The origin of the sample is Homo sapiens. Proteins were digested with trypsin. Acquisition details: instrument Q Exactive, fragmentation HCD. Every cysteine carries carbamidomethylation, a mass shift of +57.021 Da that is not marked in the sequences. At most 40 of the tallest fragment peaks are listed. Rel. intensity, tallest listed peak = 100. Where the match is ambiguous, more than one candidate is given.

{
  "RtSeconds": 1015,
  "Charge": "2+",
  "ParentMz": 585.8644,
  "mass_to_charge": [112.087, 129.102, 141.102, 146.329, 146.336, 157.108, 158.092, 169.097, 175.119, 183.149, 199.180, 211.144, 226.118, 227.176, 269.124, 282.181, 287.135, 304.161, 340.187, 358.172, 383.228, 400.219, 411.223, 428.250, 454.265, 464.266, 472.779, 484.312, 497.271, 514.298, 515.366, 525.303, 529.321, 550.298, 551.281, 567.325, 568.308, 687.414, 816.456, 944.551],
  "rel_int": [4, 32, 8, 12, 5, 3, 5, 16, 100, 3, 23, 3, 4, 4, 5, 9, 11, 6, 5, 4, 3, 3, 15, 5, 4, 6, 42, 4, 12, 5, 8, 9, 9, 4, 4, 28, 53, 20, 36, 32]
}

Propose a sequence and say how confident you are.
  LIKEGDIVKR | near certain, 99%

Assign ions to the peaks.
{"y1": 175.119, "y4": 515.366, "y6": 687.414, "y7": 816.456, "y8": 944.551, "y8 2+": 472.779, "y9 2+": 529.321, "b2": 227.176, "b4": 484.312, "y1-H2O": 157.108, "y1-NH3": 158.092, "y7-NH3 2+": 400.219, "y8-NH3 2+": 464.266, "a2": 199.180, "int(IKEG)": 428.250, "imm. R-NH3": 112.087}

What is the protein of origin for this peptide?
ATP synthase F(1) complex subunit alpha, mitochondrial (ATP5F1A, P25705), residues 124 to 133.